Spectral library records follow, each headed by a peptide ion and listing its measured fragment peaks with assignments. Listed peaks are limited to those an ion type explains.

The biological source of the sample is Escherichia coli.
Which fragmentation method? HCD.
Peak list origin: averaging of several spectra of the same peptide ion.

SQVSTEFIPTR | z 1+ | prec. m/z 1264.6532
112.087 (rel. 32) R-NH3 immonium
129.113 (rel. 10) R immonium
175.119 (rel. 91) y1
216.099 (rel. 33) b2
315.168 (rel. 15) b3
373.220 (rel. 98) y3
465.198 (rel. 10) STEF internal
486.304 (rel. 18) y4
614.276 (rel. 32) b6-H2O
632.293 (rel. 32) b6
633.372 (rel. 100) y5
761.353 (rel. 12) b7-H2O
779.362 (rel. 32) b7
874.434 (rel. 16) b8-H2O
892.438 (rel. 11) b8
1246.646 (rel. 57) precursor-H2O
P(correct): 0.99

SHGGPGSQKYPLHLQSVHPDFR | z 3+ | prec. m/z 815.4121
175.120 (rel. 9) y1
225.100 (rel. 63) b2
282.122 (rel. 12) b3
322.189 (rel. 100) y2
339.142 (rel. 16) b4
534.271 (rel. 21) y4
671.326 (rel. 19) y5
673.841 (rel. 11) b13++
723.391 (rel. 13) y12++
740.712 (rel. 13) y20+++
857.433 (rel. 15) y7
985.493 (rel. 27) y8
1053.559 (rel. 13) y18++
1062.031 (rel. 35) b20++
1082.062 (rel. 10) y19++
1098.576 (rel. 25) y9
1110.579 (rel. 45) y20++
1235.649 (rel. 23) y10
1445.763 (rel. 19) y12
P(correct): 0.99

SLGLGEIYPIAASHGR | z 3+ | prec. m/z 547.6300
136.076 (rel. 31) Y immonium
173.128 (rel. 100) a2
175.119 (rel. 16) y1
183.149 (rel. 14) PI-CO internal
187.071 (rel. 17) GE internal
201.123 (rel. 37) b2
211.144 (rel. 9) PI internal
258.145 (rel. 30) b3
357.176 (rel. 9) GLGE internal
527.268 (rel. 11) y5
598.305 (rel. 25) y6
711.389 (rel. 10) y7
808.442 (rel. 67) y8
971.505 (rel. 21) y9
P(correct): 0.99